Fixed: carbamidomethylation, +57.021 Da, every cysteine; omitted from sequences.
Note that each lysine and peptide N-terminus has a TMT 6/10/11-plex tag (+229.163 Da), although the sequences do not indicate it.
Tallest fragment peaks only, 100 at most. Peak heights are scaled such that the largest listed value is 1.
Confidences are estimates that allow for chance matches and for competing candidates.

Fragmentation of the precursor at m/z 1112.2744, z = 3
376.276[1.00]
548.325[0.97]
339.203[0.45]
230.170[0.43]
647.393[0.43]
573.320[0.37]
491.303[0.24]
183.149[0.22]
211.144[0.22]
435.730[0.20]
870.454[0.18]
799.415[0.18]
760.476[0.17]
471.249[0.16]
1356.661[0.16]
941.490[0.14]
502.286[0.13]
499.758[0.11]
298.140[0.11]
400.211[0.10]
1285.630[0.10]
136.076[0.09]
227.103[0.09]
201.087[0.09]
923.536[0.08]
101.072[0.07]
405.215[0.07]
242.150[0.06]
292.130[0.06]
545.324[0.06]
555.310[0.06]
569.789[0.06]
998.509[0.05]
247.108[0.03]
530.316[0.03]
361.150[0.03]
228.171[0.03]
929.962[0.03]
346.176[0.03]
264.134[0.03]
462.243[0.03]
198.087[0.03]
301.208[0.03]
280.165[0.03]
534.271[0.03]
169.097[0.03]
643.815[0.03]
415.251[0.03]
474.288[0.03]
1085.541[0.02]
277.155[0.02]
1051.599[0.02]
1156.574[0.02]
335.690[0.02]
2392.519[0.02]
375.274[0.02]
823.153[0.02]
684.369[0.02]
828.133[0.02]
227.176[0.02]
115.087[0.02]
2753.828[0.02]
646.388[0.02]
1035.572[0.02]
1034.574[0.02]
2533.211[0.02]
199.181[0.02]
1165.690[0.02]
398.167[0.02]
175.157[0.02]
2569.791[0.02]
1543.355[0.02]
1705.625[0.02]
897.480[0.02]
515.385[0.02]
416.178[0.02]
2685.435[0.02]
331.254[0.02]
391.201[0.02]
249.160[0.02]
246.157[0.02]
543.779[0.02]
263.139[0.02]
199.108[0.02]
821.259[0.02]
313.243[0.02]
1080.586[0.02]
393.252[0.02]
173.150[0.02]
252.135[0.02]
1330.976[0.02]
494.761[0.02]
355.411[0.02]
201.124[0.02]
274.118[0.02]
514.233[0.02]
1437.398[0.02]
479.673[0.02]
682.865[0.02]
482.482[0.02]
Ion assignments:
376.276	y1
491.303	y2
246.157	y2^2
548.325	y3
647.393	y4
760.476	y5
923.536	y6
1051.599	y7
301.208	b1
415.251	b3
502.286	b4
573.320	b5
799.415	b7
870.454	b8
941.490	b9
998.509	b10
1085.541	b11
1156.574	b12
1285.630	b13
1356.661	b14
530.316	y3-H2O
1034.574	y7-NH3
555.310	b5-H2O
474.288	a4
545.324	a5
169.097	internal-AP
183.149	internal-PL-CO
199.108	internal-PE-CO
199.181	internal-LL-CO
201.087	internal-EA
201.124	internal-SL
211.144	internal-PL
227.103	internal-PE
227.176	internal-LL
242.150	internal-LQ
249.160	internal-YL-CO
264.134	internal-QY-CO
277.155	internal-YL
292.130	internal-QY
298.140	internal-APE
339.203	internal-PLQ
405.215	internal-LQY
101.072	imm. Q
136.076	imm. Y
230.170	intact tag
1035.572	y7-NH3 isotope
First choice: AGGSAPEAAGSAEAPLQYSLLLQYLVGDK
P(correct): 99%
Modifications: only the fixed ones
Elemental formula: C144[13C]8H242N34[15N]2O47
Precursor error: +4.5 ppm
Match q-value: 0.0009
Protein: Mitochondrial import inner membrane translocase subunit Tim22 (Timm22, Q9CQ85)
Residues: 8-36
Organism: Mus musculus
Measured neutral mass: 3333.801 Da
Residues whose order the peaks leave open: P6-E7, P15-L22

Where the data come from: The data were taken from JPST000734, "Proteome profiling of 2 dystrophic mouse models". Species of origin: Mus musculus. Sample details: strain: C57BL/6 background; material: tibialis anterior muscle; health: mixed: healthy and Duchenne muscular dystrophy models; time: 80 weeks of age; multiplexed genotypes: wild type, mdx, mdx52 (3 mice each); fraction: IEF fraction 28. Peptides were produced with trypsin as the protease. How were the spectra acquired? On Q Exactive, using HCD.